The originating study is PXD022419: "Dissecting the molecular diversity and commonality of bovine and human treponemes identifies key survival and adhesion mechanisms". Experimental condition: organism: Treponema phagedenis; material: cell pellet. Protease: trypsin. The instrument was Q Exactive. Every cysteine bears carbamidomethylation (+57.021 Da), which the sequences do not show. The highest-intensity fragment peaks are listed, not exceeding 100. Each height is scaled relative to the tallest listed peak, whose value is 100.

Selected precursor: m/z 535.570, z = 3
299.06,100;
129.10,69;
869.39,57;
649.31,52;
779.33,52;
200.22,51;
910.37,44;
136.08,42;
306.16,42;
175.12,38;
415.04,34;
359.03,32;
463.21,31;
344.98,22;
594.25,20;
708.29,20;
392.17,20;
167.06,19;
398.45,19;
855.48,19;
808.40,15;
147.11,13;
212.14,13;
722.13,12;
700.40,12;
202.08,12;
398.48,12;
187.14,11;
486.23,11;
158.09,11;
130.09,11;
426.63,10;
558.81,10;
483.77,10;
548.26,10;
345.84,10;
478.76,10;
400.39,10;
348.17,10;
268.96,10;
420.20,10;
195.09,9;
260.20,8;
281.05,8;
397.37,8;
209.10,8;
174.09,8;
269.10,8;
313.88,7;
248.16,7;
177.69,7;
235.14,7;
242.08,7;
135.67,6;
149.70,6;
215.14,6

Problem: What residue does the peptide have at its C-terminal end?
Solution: Arginine, symbol R.

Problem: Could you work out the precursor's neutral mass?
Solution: First m/z − 1.00728, then × 3: 1603.688 Da.

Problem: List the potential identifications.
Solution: M[+15.9949]KPGHQMANMAGCR, 0.98

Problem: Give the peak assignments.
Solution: y1-NH3 (158.09), y1 (175.12), b2-CH4SO (212.14), b6(2+) (348.17), y3 (392.17), internal PGHQ (420.20), y4 (463.21), y5 (594.25), y6 (708.29), y7 (779.33), y8 (910.37)